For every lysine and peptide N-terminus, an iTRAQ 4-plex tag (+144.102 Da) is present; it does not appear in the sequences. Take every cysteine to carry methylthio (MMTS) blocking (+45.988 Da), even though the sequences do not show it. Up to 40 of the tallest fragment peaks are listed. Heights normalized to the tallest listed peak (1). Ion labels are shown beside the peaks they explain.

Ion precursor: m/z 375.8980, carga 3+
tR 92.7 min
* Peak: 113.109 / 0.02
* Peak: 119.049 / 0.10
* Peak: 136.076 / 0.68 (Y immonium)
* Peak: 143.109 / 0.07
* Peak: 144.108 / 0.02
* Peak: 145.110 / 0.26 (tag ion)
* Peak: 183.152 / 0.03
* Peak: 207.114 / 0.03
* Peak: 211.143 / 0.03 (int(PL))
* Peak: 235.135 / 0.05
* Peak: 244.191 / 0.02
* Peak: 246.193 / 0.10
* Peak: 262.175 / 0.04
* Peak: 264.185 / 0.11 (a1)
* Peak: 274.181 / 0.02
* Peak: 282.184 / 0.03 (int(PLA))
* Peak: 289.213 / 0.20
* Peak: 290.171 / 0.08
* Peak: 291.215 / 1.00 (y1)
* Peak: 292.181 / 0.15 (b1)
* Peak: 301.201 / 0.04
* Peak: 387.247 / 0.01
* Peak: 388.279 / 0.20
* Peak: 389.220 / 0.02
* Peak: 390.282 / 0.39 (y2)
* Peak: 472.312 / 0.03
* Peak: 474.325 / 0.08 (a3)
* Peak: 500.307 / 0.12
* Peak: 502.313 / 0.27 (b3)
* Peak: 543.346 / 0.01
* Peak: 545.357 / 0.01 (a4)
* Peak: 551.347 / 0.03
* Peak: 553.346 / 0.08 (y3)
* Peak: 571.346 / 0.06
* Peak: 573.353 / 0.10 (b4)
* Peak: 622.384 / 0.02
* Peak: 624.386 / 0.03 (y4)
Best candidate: FPLAYVK [0.50]; alternatively FPIAYVK [0.50]

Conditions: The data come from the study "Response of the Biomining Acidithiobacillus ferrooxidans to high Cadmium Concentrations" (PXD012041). In terms of species, the sample is from Acidithiobacillus ferrooxidans ATCC 53993. Conditions of this sample: strain: ATCC 53993; material: cells; itraq mix: control (114), adapted to 100 mM CdSO4 (115), 60 min shock in 75 mM CdSO4 (116). Enzymatic digestion was performed using trypsin. Acquired on TripleTOF 5600.